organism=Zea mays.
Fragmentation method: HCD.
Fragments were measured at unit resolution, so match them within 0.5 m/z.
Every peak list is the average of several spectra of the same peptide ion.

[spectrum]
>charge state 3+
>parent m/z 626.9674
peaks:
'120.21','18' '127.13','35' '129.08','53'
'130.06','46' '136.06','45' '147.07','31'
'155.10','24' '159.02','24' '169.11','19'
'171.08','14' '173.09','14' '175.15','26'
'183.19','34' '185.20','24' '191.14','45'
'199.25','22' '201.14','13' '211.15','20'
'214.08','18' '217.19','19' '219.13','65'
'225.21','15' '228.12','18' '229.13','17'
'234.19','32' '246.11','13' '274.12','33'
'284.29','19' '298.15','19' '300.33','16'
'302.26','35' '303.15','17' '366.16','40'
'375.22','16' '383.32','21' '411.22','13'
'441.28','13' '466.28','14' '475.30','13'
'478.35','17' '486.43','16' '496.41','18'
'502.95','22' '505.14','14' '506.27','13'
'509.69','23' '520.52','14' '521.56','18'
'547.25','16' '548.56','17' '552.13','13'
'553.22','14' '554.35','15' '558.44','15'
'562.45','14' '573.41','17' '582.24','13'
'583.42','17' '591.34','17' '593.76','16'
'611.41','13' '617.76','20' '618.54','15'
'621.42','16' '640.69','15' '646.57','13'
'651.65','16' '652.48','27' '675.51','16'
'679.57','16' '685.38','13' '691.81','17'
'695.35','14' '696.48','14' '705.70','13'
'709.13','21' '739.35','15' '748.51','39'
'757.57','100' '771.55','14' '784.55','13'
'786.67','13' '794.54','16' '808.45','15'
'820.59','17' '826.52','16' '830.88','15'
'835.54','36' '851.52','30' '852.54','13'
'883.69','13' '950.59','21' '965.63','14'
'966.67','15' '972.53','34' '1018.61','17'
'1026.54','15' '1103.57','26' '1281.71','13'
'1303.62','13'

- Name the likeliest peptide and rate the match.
  M(ox)AFPLSLMHSHDYVSK
Match confidence: 99%
Could also be: none

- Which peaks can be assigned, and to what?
  - y1, 147.07
- y2, 234.19
- y4, 496.41
- y5, 611.41
- y6, 748.51
- y7, 835.54
- y8, 972.53
- y9, 1103.57
- y11, 1303.62
- y11²⁺, 652.48
- y12²⁺, 709.13
- y13²⁺, 757.57
- y14²⁺, 830.88
- b2, 219.13
- b3, 366.16
- y1-H2O, 129.08
- y2-NH3, 217.19
- b2-H2O, 201.14
- b9-H2O, 1026.54
- a2, 191.14
- imm F, 120.21
- imm Y, 136.06

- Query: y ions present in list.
  y1, y2, y4, y5, y6, y7, y8, y9, y11, y12, y13 and y14.

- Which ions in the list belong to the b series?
  b2 and b3.

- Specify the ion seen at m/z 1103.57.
  Identity of m/z 1103.57: y9 - the last 9 residues (MHSHDYVSK), charge 1+.